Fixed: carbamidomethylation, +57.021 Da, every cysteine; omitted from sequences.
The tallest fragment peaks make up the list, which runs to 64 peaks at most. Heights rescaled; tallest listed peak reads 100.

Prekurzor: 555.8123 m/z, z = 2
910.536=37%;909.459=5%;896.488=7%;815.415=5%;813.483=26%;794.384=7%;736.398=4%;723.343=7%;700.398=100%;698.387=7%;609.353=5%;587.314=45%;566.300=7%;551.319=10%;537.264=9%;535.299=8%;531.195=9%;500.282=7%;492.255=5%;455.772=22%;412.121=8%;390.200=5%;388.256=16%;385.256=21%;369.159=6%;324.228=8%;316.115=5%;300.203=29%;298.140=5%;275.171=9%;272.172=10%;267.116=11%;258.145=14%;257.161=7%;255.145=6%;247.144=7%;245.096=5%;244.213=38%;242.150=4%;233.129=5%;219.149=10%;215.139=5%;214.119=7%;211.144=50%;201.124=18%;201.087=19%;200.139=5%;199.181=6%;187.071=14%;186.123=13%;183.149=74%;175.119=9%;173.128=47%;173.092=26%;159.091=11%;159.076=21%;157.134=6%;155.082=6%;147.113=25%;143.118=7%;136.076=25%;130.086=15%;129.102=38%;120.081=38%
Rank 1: AEPIISDIPR (confident)
Calculated monoisotopic mass: 1109.6081 Da
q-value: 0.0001
Protein: J domain-containing protein (EHI_200560, C4M3X2)
Location: 320-329
Neutral mass: 1109.610 Da
Stretches of unproven order: A1-E2
Explained peaks:
910.536=37% (y(8));909.459=5% (?);896.488=7% (?);815.415=5% (?);813.483=26% (y(7));794.384=7% (?);736.398=4% (?);723.343=7% (?);700.398=100% (y(6));698.387=7% (?);609.353=5% (?);587.314=45% (y(5));566.300=7% (?);551.319=10% (?);537.264=9% (?);535.299=8% (?);531.195=9% (?);500.282=7% (y(4));492.255=5% (?);455.772=22% (y(8) 2+);412.121=8% (?);390.200=5% (?);388.256=16% (?);385.256=21% (y(3));369.159=6% (?);324.228=8% (int(PII));316.115=5% (?);300.203=29% (?);298.140=5% (b(3));275.171=9% (?);272.172=10% (y(2));267.116=11% (?);258.145=14% (?);257.161=7% (?);255.145=6% (y(2)-NH3);247.144=7% (?);245.096=5% (?);244.213=38% (?);242.150=4% (?);233.129=5% (?);219.149=10% (?);215.139=5% (?);214.119=7% (?);211.144=50% (?);201.124=18% (?);201.087=19% (b(2));200.139=5% (?);199.181=6% (?);187.071=14% (?);186.123=13% (?);183.149=74% (?);175.119=9% (y(1));173.128=47% (?);173.092=26% (a(2));159.091=11% (?);159.076=21% (?);157.134=6% (?);155.082=6% (?);147.113=25% (?);143.118=7% (?);136.076=25% (?);130.086=15% (?);129.102=38% (?);120.081=38% (?)

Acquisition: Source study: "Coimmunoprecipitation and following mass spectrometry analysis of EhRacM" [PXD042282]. Sample organism: Entamoeba histolytica HM-1:IMSS. DSP crosslinking, anti-HA agarose immunoprecipitation, HA-peptide elution; SP3 cleanup, reduction/alkylation, on-bead trypsin digestion; nanoLC C18 reverse-phase, Orbitrap Fusion Lumos DDA with HCD; Mascot/Scaffold search. Sample conditions: strain: HM-1:IMSS; material: trophozoites; genotype: HA-EhRacM overexpression; treatment: DSP crosslinking; medium: BIS medium; extract: anti-HA co-immunoprecipitation eluate. Proteins were subjected to digestion with trypsin. Note that the instrument was Orbitrap Fusion Lumos.